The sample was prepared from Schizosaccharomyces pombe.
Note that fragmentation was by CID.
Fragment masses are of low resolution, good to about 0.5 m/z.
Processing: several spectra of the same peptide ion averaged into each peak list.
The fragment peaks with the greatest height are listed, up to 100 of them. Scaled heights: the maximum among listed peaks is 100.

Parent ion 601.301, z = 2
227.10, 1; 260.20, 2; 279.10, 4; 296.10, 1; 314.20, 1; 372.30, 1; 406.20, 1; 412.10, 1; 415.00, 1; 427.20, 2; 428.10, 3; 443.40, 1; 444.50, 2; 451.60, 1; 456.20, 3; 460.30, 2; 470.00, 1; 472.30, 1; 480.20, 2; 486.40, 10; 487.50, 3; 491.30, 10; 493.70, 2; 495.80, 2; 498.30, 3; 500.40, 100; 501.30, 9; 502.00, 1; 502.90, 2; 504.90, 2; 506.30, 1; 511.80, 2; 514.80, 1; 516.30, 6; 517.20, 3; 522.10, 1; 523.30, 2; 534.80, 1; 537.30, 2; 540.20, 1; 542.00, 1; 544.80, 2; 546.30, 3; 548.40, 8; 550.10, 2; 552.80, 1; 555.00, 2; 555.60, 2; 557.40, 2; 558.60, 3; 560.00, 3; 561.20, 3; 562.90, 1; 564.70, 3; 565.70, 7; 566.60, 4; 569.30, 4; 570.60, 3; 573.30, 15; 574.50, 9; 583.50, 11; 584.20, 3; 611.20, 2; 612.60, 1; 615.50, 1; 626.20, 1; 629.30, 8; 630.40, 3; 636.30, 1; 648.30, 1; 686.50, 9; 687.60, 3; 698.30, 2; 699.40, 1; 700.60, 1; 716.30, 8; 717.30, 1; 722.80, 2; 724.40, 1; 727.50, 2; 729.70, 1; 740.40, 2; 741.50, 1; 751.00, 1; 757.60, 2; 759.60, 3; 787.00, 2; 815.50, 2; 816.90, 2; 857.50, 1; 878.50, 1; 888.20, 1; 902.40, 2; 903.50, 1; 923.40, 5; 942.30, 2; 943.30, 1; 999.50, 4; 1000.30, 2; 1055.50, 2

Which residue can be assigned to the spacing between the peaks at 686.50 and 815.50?
Measured gap 129.00 versus residue mass 129.04: a match to glutamate (E).

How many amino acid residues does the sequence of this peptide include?
Peptide length = 11 residues.

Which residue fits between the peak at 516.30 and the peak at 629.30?
The gap amounts to 113.00; the matching residue is leucine or isoleucine (L/I) at residue mass 113.08.

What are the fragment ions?
- 486.40: y4
- 487.50: y4 isotope
- 491.30: y9-H2O++
- 498.30: b5-H2O
- 500.40: y9++
- 516.30: b5
- 573.30: y5
- 611.20: b6-H2O
- 629.30: b6
- 630.40: b6 isotope
- 686.50: y6
- 687.60: y6 isotope
- 716.30: b7
- 717.30: b7 isotope
- 815.50: y7
- 999.50: y9

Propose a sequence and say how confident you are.
1. SDPSELSPELK (confidence 99%)

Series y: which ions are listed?
y4, y5, y6, y7 and y9.

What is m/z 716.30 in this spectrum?
m/z 716.30 is labelled b7, which refers to the first 7 residues (SDPSELS), charge 1+.